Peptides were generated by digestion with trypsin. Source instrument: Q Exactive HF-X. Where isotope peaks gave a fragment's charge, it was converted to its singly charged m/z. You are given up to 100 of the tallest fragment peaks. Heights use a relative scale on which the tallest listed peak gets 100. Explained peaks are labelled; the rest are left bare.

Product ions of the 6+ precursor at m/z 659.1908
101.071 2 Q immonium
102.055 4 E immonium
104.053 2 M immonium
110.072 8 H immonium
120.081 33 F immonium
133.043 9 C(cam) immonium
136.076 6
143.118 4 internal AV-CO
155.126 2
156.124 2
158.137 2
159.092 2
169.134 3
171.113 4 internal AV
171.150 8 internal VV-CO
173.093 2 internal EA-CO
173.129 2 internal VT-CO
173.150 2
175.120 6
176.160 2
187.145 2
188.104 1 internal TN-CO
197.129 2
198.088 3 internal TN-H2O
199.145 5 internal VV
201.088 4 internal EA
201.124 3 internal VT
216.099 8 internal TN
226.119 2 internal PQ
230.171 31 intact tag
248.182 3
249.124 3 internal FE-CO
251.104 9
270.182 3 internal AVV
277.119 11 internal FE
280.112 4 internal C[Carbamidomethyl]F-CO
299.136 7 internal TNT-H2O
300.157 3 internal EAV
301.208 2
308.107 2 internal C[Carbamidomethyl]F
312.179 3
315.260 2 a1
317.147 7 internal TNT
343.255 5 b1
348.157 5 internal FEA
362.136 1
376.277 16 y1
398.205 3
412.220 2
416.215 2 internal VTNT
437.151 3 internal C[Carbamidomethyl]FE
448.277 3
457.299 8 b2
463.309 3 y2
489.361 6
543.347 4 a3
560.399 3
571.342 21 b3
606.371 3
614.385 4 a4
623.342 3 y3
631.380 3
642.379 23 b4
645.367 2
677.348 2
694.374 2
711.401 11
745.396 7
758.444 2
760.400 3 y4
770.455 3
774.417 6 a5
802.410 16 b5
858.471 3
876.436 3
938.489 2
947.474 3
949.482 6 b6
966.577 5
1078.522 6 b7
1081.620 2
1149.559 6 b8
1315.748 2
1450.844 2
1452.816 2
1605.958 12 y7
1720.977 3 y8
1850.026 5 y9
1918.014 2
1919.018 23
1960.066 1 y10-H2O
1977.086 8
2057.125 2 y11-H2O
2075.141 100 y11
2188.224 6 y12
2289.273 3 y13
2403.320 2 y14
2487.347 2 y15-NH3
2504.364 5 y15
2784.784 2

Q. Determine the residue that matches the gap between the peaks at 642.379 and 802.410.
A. The spacing comes out at 160.031. That corresponds to cysteine (C) with carbamidomethylation, residue mass 160.031.

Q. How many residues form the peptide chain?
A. It has 26 residues.

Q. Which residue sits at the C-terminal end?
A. K = lysine.

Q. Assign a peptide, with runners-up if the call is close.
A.
  [TMT6plex]-INNAC[Carbamidomethyl]FEAVVVTNTIPQEDK[TMT6plex]MK[TMT6plex]HC[Carbamidomethyl]SK[TMT6plex] (almost certain, 99%)

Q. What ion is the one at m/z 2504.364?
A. You are looking at y15 at m/z 2504.364, which corresponds to the last 15 residues (TNTIPQEDKMKHCSK), charge 1+.

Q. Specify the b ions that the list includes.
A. b1, b2, b3, b4, b5, b6, b7 and b8.